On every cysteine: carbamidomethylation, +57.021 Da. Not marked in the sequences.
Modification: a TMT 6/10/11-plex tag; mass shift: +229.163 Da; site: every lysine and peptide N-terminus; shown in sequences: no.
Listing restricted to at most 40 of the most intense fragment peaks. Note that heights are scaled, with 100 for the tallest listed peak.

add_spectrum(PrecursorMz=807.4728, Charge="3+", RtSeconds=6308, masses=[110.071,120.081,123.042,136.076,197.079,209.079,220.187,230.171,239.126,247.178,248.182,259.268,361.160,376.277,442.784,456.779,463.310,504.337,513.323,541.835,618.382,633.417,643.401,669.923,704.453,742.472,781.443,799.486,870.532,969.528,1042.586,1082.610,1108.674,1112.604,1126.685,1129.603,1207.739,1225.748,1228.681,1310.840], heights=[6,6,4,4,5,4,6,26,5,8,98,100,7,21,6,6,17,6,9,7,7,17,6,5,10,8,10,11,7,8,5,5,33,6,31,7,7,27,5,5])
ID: RNELGILTVLLSTYNQK
Confidence: strong, 90%
Modified residues: only the fixed ones; Matched intensity: 36%; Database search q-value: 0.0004; Protein: Uncharacterized protein YdeM (ydeM, P96670); Protein positions: 110-126; Species: Bacillus subtilis
Marked peaks: 1108.674 is b8-H2O+ | 1126.685 is b8+ | 1225.748 is b9+ | 230.171 is cleaved tag | 376.277 is y1+ | 781.443 is y4+ | 513.323 is b7++ | 969.528 is y6+ | 618.382 is y3+ | 1207.739 is b9-H2O+ | 456.779 is b6++ | 504.337 is y2+ | 669.923 is b10++ | 1082.610 is y7+ | 136.076 is imm Y
Likely co-fragmented peptide: LVNSVGAGDSVVAGFLAGISK (3+, m/z 807.14): 463.310 is y2+ | 633.417 is y4+ | 643.401 is b4+ | 704.453 is y5+ | 742.472 is b5+ | 870.532 is b7+ | 1042.586 is b9+ | 1228.681 is b11+

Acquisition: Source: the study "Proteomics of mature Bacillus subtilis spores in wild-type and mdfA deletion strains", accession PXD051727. The sample derives from Bacillus subtilis PY79. Sample conditions: strain: PY79; material: mature spores; extract: high pH reversed-phase peptide fraction; fraction: 8. Digestion was done with trypsin. Measurements were performed with Orbitrap Fusion as the instrument.